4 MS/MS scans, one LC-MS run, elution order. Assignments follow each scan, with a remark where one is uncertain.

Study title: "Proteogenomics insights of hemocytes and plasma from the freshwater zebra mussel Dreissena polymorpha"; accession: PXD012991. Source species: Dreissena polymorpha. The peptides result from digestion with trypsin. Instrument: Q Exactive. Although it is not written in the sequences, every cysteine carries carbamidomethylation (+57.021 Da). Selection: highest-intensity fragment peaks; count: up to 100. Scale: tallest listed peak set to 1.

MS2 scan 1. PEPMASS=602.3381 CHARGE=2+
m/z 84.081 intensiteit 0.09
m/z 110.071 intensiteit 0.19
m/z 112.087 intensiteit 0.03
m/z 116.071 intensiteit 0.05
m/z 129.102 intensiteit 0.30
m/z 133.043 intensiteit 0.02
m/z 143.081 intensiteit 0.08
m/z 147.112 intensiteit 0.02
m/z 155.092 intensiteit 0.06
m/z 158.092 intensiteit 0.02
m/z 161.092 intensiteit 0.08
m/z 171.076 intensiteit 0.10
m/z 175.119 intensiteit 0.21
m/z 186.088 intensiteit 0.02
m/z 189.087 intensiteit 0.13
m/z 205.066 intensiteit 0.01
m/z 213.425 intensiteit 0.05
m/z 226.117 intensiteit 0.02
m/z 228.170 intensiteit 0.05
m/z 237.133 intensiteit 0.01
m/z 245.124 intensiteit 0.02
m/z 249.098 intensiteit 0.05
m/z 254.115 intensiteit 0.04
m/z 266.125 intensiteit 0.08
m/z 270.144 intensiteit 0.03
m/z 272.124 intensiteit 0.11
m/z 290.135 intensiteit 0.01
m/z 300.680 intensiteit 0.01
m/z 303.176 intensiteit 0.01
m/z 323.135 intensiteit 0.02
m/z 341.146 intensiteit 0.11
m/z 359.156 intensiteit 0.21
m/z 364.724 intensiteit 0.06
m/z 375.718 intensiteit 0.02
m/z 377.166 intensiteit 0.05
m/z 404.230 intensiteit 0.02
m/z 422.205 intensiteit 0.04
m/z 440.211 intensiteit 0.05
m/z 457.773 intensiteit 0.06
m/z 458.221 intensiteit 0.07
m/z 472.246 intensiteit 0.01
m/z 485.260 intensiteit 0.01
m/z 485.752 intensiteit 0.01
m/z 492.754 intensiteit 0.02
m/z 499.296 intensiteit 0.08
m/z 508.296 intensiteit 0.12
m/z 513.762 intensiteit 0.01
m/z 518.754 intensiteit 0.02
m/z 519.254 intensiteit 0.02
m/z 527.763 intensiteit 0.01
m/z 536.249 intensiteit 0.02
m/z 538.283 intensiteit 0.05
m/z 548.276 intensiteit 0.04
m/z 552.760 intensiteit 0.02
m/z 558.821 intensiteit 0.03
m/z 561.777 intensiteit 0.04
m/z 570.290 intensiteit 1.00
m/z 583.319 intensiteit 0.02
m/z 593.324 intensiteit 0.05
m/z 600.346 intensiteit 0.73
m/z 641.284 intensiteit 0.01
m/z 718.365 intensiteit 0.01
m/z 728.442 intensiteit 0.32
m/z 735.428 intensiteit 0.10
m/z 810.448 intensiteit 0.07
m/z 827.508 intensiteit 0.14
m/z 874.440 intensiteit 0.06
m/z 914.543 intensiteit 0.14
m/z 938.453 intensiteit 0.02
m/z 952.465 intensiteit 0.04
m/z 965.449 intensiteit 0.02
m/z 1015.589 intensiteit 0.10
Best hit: STTSVKPVTQR (75%)
Observed mass: 1202.662 Da
Explained peaks: 175.119 = y1; 303.176 = y2; 600.346 = y5; 300.680 = y5++; 728.442 = y6; 364.724 = y6++; 827.508 = y7; 914.543 = y8; 457.773 = y8++; 1015.589 = y9; 508.296 = y9++; 558.821 = y10++; 189.087 = b2; 290.135 = b3; 377.166 = b4; 158.092 = y1-NH3; 583.319 = y5-NH3; 499.296 = y9-H2O++; 171.076 = b2-H2O; 272.124 = b3-H2O; 359.156 = b4-H2O; 458.221 = b5-H2O; 161.092 = a2; 228.170 = internal VK; 84.081 = imm(K-NH3); 112.087 = imm(R-NH3)

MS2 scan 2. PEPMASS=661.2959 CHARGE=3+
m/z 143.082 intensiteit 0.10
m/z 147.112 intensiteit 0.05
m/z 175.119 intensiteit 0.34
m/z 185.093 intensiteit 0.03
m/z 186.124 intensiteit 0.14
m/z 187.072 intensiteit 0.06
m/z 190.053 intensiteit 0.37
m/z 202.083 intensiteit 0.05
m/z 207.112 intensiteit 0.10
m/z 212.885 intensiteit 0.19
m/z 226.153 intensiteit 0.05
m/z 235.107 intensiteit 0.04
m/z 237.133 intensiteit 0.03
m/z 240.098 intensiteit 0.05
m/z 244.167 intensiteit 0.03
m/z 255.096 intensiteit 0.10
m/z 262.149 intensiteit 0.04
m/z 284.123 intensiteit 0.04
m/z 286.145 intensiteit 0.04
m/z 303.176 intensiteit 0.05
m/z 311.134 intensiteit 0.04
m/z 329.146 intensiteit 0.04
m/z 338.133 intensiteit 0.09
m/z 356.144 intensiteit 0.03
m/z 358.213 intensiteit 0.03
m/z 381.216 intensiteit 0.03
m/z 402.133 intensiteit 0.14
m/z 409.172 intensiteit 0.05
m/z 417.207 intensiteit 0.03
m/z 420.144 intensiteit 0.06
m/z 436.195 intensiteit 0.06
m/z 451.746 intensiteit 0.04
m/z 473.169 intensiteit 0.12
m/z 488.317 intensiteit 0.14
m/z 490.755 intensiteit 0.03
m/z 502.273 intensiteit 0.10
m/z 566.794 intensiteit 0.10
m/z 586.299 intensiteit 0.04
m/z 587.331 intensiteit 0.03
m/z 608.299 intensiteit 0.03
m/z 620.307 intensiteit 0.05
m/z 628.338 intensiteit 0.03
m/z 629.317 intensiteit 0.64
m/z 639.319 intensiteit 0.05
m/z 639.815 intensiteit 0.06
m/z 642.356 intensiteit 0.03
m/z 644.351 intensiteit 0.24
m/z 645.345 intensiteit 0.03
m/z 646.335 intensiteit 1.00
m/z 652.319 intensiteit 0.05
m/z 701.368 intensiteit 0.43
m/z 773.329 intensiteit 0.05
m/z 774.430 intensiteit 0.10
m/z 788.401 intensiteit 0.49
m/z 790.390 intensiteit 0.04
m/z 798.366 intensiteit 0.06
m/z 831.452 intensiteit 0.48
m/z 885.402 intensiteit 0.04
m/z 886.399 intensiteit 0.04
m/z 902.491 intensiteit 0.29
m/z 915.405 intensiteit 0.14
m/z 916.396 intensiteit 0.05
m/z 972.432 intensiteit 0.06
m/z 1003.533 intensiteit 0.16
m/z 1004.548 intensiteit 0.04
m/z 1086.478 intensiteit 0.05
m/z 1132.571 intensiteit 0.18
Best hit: AAGEVKEDDM[+15.9949]MSGGGNIQR with an M+1 precursor (50%) or AAGEVKEDDMM[+15.9949]SGGGNIQR with an M+1 precursor (45%)
Protein match: Coatomer subunit beta (DPMN_050297, A0A9D4HM55) | Position in protein: 538-556 | Observed mass: 1980.866 Da (M+1 peak)
Explained peaks for the first candidate: 175.119 = y1; 303.176 = y2; 587.331 = y5; 644.351 = y6; 701.368 = y7; 788.401 = y8; 143.082 = b2; 329.146 = b4; 915.405 = b9; 311.134 = b4-H2O; 202.083 = internal SGG

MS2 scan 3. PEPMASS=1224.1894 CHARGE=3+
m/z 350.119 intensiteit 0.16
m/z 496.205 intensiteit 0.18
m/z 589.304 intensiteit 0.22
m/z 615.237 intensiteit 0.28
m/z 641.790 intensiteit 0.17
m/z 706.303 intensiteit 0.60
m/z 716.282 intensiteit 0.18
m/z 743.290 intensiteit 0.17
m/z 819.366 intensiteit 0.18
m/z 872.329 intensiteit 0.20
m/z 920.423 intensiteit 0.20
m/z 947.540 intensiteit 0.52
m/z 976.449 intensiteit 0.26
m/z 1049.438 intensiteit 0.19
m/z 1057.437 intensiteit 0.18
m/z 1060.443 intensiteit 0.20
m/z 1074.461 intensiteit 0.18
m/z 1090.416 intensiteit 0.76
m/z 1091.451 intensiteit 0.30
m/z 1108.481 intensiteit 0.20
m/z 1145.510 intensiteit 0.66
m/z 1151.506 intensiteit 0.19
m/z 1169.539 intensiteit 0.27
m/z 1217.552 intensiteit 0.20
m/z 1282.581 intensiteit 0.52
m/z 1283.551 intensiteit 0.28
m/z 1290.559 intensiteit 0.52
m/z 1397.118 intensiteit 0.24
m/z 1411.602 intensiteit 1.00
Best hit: SMMQHTSTGIAHEPQEENQSKVEPDATENDEAE with an M+1 precursor (80%) or SMMQHTSTGIAHEPQEEN[+0.9840]QSKVEPDATENDEAE (5%)
Protein match: Uncharacterized protein (DPMN_011642, A0A9D4S078) | Position in protein: 313-345 | Observed mass: 3669.546 Da (M+1 peak)
Explained peaks for the first candidate: 1090.416 = y10; 350.119 = b3; 615.237 = b5; 716.282 = b6; 1074.461 = b10; 1145.510 = b11; 1282.581 = b12; 641.790 = b12++; 1411.602 = b13; 706.303 = b13++; 1290.559 = b23++; 1057.437 = b10-NH3; 1060.443 = b19-NH3++; 1217.552 = b22-NH3++

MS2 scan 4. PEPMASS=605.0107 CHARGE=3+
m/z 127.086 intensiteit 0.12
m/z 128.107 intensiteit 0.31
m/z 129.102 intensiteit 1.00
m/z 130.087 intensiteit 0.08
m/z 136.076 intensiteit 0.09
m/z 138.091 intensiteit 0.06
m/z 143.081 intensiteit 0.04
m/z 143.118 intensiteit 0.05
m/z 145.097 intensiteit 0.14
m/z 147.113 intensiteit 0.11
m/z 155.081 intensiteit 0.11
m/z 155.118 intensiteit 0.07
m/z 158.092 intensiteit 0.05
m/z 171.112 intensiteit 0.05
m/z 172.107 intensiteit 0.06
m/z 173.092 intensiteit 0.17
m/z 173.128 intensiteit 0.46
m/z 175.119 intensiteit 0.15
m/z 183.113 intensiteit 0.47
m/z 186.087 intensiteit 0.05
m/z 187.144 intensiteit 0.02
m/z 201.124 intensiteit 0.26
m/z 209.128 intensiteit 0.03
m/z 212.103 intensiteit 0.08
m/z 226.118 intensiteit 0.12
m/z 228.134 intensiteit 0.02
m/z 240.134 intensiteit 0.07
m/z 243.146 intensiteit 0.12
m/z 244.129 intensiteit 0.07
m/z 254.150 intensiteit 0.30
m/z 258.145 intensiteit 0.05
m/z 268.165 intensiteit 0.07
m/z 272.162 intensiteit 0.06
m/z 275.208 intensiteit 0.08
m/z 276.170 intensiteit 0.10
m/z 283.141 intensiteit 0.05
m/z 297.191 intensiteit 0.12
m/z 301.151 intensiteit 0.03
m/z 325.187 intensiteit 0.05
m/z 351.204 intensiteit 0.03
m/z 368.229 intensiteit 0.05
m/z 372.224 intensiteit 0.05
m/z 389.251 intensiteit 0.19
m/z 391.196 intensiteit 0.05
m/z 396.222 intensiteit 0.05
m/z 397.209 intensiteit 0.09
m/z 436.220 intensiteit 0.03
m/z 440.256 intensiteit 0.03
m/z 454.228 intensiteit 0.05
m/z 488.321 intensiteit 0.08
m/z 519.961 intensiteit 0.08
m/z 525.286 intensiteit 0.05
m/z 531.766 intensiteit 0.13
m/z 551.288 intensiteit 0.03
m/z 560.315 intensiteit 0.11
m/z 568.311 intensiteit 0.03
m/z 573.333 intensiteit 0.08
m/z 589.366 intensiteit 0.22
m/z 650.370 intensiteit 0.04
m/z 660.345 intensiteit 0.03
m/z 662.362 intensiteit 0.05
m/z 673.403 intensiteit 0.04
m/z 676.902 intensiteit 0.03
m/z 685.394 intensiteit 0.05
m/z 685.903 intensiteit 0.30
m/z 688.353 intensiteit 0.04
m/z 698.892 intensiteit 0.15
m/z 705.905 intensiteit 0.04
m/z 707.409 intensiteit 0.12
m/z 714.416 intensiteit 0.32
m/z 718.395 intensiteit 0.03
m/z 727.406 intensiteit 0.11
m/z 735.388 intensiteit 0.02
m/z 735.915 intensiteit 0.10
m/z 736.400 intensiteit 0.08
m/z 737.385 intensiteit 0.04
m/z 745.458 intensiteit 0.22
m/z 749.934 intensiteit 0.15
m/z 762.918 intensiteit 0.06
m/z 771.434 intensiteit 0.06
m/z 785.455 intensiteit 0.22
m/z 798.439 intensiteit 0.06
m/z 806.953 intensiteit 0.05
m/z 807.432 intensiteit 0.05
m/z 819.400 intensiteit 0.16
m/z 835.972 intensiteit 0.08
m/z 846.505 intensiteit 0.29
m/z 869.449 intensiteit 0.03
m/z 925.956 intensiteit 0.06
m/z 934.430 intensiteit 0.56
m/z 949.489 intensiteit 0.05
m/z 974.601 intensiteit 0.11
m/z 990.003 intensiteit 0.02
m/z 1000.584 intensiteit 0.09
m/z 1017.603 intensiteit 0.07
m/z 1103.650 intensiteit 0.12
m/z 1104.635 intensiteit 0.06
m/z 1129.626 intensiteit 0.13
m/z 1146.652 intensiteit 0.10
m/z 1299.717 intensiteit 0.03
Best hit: VTAAGPGLEK[+43.0058]TGVTVNKK (85%)
Chemical formula: C78H137N23O26 | Error: -0.1 ppm | Protein match: Uncharacterized protein (DPMN_118122, A0A9D4JN80) | Position in protein: 157-174 | Observed mass: 1812.010 Da
Explained peaks: 147.113 = y1; 275.208 = y2; 389.251 = y3; 488.321 = y4; 589.366 = y5; 745.458 = y7; 846.505 = y8; 1017.603 = y9; 1146.652 = y10; 707.409 = y13++; 735.915 = y14++; 771.434 = y15++; 806.953 = y16++; 201.124 = b2; 272.162 = b3; 129.102 = y1-H2O; 130.087 = y1-NH3; 372.224 = y3-NH3; 1000.584 = y9-NH3; 1129.626 = y10-NH3; 1299.717 = y12-NH3; 650.370 = y12-NH3++; 698.892 = y13-NH3++; 727.406 = y14-NH3++; 762.918 = y15-NH3++; 798.439 = y16-NH3++; 183.113 = b2-H2O; 254.150 = b3-H2O; 325.187 = b4-H2O; 173.128 = a2; 212.103 = internal GPG; 226.118 = internal AGP; 240.134 = internal TGV-H2O; 244.129 = internal TAA; 258.145 = internal TGV; 268.165 = internal PGL; 283.141 = internal AGPG; 301.151 = internal TAAG; 397.209 = internal PGLE; 568.311 = internal PGLEK[+43.0058]